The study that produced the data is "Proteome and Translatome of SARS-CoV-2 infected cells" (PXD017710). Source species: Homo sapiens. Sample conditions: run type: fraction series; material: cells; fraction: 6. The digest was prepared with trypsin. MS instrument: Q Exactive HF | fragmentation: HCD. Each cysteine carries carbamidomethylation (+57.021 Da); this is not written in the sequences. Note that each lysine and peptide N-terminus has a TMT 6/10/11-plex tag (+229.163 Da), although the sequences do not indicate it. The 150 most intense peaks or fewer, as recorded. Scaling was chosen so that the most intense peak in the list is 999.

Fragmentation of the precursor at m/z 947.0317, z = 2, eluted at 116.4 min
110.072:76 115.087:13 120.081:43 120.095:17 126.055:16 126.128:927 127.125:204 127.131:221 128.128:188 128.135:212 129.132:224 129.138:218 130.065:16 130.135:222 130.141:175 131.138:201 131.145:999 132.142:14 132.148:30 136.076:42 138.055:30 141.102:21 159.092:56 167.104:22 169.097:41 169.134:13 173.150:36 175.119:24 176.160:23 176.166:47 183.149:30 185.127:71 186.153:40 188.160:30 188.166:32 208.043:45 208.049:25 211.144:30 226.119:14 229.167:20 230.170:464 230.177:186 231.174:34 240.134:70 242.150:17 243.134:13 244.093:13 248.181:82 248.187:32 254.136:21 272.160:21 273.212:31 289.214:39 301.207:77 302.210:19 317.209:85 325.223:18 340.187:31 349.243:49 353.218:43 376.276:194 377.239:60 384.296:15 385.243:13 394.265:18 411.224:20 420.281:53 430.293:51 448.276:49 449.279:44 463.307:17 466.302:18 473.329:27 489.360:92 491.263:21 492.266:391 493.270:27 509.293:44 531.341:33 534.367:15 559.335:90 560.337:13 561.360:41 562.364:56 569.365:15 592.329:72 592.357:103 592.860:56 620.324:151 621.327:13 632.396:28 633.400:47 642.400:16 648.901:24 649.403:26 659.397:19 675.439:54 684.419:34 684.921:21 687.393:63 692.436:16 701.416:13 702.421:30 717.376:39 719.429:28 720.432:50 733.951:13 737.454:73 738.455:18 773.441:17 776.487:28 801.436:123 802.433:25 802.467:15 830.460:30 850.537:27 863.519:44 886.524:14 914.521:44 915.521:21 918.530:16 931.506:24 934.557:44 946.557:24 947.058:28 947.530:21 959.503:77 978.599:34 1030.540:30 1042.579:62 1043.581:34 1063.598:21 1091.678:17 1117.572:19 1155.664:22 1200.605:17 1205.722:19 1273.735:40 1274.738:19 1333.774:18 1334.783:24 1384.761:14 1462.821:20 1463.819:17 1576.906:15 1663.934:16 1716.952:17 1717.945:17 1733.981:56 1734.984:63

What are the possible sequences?
FDQPLEASTWLK
P(correct): 0.99

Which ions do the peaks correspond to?
imm. F: 120.081
tag reporter: 126.128
tag reporter: 127.125
tag reporter: 127.131
tag reporter: 128.128
tag reporter: 128.135
tag reporter: 129.132
tag reporter: 129.138
tag reporter: 130.135
tag reporter: 130.141
tag reporter: 131.138
tag reporter: 131.145
tag reporter isotope: 132.142
tag reporter isotope: 132.148
imm. W: 159.092
cleaved tag: 230.170
cleaved tag isotope: 231.174
int PLE: 340.187
a1: 349.243
y1: 376.276
b1: 377.239
int PLEA: 411.224
y2: 489.360
b2: 492.266
b2 isotope: 493.270
a3: 592.329
b3: 620.324
b3 isotope: 621.327
y3: 675.439
b4: 717.376
y4: 776.487
a5: 802.467
b5: 830.460
y5: 863.519
a6: 931.506
y6: 934.557
b6: 959.503
b7: 1030.540
y7: 1063.598
b8: 1117.572
b9-H2O: 1200.605
y9: 1273.735
y9 isotope: 1274.738
y10-NH3: 1384.761

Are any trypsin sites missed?
There are none.

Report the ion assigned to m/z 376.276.
Peak at m/z 376.276, assigned y1: the last residue (K), charge 1+.

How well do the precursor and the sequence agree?
The calculated m/z is 947.0297, so the error is +2.1 ppm.

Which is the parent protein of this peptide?
Small ribosomal subunit protein mS29 (DAP3, P51398), residues 178 to 189.